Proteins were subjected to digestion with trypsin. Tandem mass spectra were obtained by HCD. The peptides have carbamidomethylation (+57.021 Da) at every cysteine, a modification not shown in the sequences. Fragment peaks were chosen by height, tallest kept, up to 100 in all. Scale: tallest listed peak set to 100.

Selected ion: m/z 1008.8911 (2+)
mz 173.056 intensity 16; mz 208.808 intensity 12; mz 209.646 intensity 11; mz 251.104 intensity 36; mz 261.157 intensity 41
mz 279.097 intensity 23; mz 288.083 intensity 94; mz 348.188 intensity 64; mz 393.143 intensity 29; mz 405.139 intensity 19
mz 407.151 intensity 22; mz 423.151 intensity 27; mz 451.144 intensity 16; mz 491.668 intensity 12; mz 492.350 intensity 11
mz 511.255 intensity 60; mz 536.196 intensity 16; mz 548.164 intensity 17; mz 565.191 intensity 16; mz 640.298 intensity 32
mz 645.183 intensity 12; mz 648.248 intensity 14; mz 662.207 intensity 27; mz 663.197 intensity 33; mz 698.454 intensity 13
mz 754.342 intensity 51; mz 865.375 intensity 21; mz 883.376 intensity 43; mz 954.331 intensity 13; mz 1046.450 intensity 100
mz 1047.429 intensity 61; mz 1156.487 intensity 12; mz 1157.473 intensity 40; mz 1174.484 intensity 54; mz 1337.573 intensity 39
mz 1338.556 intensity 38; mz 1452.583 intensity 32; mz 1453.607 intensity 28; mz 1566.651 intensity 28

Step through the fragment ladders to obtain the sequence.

From precursor m/z 1008.8911 and charge 2+, the neutral mass comes to 2015.768 Da.

Reading the y ions from the C-terminus, with water plus a proton (19.018) as the start:
y2 261.157: +242.139 = possibly E + L/I, or K + N
y3 348.188: +87.031 = S
y4 511.255: +163.067 = Y
y5 640.298: +129.043 = E
y6 754.342: +114.044 = N
y7 883.376: +129.034 = E
y8 1046.450: +163.074 = Y
y10 1337.573: +291.123 = possibly Q + Y
y11 1452.583: +115.010 = D
MH+ - last y ion: 564.19 = an open gap

Reading from the N-terminal end, the b series starts at a proton (1.007):
b2 173.056: +172.049 = possibly D + G
b3 288.083: +115.027 = D
b4 451.144: +163.061 = Y
b5 565.191: +114.047 = N

These steps get as far as <gap 172.049>DYND<gap 291.123>YENEYS<gap 242.139>, leaving the gaps open.

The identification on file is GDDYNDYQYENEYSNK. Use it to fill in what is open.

172.049 Da is GD, whose residues add up to 172.048.
291.123 Da is YQ, whose residues add up to 291.122.
242.139 Da is NK, whose residues add up to 242.138.
Calculated mass 2015.766 Da; observed 2015.768 Da.

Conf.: 0.99
Explained peaks: 1046.450 -> y8, 288.083 -> b3, 348.188 -> y3, 511.255 -> y4, 1174.484 -> y9, 754.342 -> y6, 883.376 -> y7, 261.157 -> y2, 1157.473 -> y9-NH3, 1337.573 -> y10, 251.104 -> internal YS, 663.197 -> b6-NH3, 640.298 -> y5, 1452.583 -> y11, 393.143 -> internal DYN, 1566.651 -> y12, 423.151 -> a4, 662.207 -> b6-H2O, 279.097 -> internal DY, 865.375 -> y7-H2O, 548.164 -> b5-NH3, 451.144 -> b4, 565.191 -> b5, 173.056 -> b2, 1156.487 -> y9-H2O